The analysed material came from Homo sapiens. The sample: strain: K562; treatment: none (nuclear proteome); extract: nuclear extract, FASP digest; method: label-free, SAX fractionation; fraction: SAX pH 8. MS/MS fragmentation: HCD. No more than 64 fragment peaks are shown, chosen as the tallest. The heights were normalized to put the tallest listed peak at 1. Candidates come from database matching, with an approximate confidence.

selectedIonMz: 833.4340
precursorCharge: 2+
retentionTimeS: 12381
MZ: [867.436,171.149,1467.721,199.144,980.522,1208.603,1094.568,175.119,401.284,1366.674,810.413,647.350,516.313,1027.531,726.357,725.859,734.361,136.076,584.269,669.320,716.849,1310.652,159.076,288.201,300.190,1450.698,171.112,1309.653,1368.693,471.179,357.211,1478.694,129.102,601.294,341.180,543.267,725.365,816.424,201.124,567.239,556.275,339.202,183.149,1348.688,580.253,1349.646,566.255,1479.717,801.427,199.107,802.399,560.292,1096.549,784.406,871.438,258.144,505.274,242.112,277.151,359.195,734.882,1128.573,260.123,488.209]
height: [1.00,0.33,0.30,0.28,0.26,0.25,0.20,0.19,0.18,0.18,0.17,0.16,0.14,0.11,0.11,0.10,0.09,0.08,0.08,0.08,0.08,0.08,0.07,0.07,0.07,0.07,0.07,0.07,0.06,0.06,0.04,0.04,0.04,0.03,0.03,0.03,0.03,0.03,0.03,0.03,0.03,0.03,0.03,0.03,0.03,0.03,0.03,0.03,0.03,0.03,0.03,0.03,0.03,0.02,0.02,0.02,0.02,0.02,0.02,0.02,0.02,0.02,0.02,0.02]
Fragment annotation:
y1 +R: 175.119
y2 +L: 288.201
y3 +L: 401.284
y4 +D: 516.313
y5 +M: 647.350
y6 +Y: 810.413
y7 +G: 867.436
y8 +L: 980.522
y9 +N: 1094.568
y10 +N: 1208.603
y11 +T: 1309.653
y12 +G: 1366.674
y13 +T: 1467.721
y13^2: 734.361
b2 +VV: 199.144
b3 +T: 300.190
b4 +G: 357.211
y12-NH3: 1349.646
y13-NH3: 1450.698
y13-H2O^2: 725.365
y13-NH3^2: 725.859
b4-H2O: 339.202
b7-NH3: 669.320
a2: 171.149
TG internal: 159.076
LG internal: 171.112
VT internal: 201.124
TGT-H2O internal: 242.112
VTG internal: 258.144
TGT internal: 260.123
immonium Y: 136.076
y13-NH3^2 isotope: 726.357
y11 isotope: 1310.652
Assignment: VVTGTNNLGYMDLLR - confident
Modifications: none
Elemental formula: C72H120N20O23S
Error: -1.3 ppm
Bond coverage: 13 of 14
Taxon: Homo sapiens
Measured neutral mass: 1664.853 Da
Stretches of unproven order: none